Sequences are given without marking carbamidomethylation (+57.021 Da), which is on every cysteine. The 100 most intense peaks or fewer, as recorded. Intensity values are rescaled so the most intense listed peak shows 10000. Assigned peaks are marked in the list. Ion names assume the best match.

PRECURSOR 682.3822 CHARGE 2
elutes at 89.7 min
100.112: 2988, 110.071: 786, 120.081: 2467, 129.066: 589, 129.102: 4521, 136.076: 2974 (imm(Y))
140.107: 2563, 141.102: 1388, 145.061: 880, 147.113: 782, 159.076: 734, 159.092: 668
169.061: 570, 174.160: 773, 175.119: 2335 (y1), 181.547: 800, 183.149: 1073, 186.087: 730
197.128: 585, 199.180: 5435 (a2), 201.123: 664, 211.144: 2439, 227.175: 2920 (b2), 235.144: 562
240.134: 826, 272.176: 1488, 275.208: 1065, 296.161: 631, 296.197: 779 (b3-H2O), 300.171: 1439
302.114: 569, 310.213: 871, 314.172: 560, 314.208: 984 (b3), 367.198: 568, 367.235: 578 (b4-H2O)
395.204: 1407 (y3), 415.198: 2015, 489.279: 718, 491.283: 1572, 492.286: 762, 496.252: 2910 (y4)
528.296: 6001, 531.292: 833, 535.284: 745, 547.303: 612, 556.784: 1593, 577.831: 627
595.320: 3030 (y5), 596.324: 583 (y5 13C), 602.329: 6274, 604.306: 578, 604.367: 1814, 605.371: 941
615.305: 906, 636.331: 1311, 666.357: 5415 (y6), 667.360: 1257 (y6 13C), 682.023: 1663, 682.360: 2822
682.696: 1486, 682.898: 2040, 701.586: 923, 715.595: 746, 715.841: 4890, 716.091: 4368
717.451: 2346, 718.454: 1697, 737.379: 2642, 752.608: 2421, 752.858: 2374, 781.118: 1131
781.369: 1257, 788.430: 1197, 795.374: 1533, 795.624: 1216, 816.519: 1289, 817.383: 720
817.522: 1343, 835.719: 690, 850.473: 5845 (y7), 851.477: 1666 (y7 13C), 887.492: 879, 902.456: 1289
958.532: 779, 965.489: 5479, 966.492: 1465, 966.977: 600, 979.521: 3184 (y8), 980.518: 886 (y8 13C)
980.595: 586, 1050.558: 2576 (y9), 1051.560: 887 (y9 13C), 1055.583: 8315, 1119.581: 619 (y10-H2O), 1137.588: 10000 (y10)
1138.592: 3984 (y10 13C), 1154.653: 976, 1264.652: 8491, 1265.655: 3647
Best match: LLSAEK[+56.0262]AVTGYR
Match confidence: probable
Modified residues: propionylation on K6
Elemental formula: C61H102N16O19
Bonds covered: 9 of 11
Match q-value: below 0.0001
Source protein: Plectin (PLEC, Q15149)
Stretches of unproven order: G10-Y11

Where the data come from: Species listed for the study: Escherichia coli and Homo sapiens. Experimental condition: strain: A549; material: cells; treatment: 4% formaldehyde fixation; dose: 1 mM labeling reagent; time: 30 min labeling; medium: Ham's F-12K with 10% FBS. Protease used: trypsin. Fragmentation was carried out by HCD, with Orbitrap Eclipse as the instrument.